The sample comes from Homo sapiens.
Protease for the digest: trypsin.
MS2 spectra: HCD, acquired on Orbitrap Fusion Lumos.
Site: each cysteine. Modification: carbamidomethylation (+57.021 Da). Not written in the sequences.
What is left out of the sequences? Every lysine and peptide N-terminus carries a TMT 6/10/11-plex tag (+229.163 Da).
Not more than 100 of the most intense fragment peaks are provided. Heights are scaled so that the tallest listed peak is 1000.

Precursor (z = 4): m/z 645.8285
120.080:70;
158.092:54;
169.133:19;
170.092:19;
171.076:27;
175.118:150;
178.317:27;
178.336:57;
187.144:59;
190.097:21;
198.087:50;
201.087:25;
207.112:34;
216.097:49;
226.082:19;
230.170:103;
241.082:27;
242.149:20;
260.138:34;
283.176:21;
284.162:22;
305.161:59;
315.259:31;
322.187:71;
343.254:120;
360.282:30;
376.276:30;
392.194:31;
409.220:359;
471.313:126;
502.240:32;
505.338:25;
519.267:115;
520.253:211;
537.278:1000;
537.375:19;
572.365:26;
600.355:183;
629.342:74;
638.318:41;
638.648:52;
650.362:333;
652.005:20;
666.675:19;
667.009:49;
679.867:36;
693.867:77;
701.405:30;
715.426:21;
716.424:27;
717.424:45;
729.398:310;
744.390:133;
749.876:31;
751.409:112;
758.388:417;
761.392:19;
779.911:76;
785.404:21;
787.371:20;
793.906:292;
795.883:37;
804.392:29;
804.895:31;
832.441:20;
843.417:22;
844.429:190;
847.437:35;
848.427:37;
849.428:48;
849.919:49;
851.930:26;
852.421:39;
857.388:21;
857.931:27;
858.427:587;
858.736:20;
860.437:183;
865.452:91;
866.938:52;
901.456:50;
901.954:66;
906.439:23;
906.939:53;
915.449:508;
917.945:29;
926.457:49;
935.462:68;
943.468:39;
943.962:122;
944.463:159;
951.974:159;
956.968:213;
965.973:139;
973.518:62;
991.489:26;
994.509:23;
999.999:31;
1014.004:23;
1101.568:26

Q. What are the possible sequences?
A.
1. LQEEMLQREEAENTLQSFR (prob. 99%)

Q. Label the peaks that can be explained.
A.
* 120.08 = imm(F)
* 158.09 = y1-NH3
* 175.12 = y1
* 198.09 = int. NT-H2O
* 201.09 = int. EA
* 216.10 = int. NT
* 230.17 = cleaved tag
* 242.15 = int. LQ
* 260.14 = y4-H2O++
* 305.16 = y2-NH3
* 315.26 = a1
* 322.19 = y2
* 343.25 = b1
* 392.19 = y3-NH3
* 409.22 = y3
* 471.31 = b2
* 519.27 = y4-H2O
* 520.25 = y4-NH3
* 537.28 = y4
* 572.37 = a3
* 600.36 = b3
* 629.34 = b8++
* 650.36 = y5
* 693.87 = b9++
* 701.41 = a4
* 729.40 = b4
* 749.88 = b10-NH3++
* 751.41 = y6
* 758.39 = b10++
* 793.91 = b11++
* 795.88 = y13-NH3++
* 804.39 = y13++
* 804.90 = y13++ 13C
* 832.44 = a5
* 843.42 = b5-NH3
* 847.44 = y7-H2O
* 848.43 = y7-NH3
* 849.43 = b12-H2O++
* 849.92 = b12-NH3++
* 851.93 = y14-H2O++
* 852.42 = y14-NH3++
* 858.43 = b12++
* 860.44 = b5
* 865.45 = y7
* 906.44 = b13-H2O++
* 906.94 = b13-NH3++
* 915.45 = b13++
* 917.95 = y15-NH3++
* 926.46 = y15++
* 956.97 = b14-H2O++
* 965.97 = b14++
* 973.52 = b6
* 1014.00 = b15-NH3++

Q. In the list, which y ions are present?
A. y1, y2, y3, y4, y5, y6, y7, y13 and y15.

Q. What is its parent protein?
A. Vimentin (VIM, P08670), residues 189 to 207.

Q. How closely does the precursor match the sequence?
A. The computed m/z is 645.8286; the error is therefore -0.1 ppm.

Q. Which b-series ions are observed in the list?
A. b1, b2, b3, b4, b5, b6, b8, b9, b10, b11, b12, b13 and b14.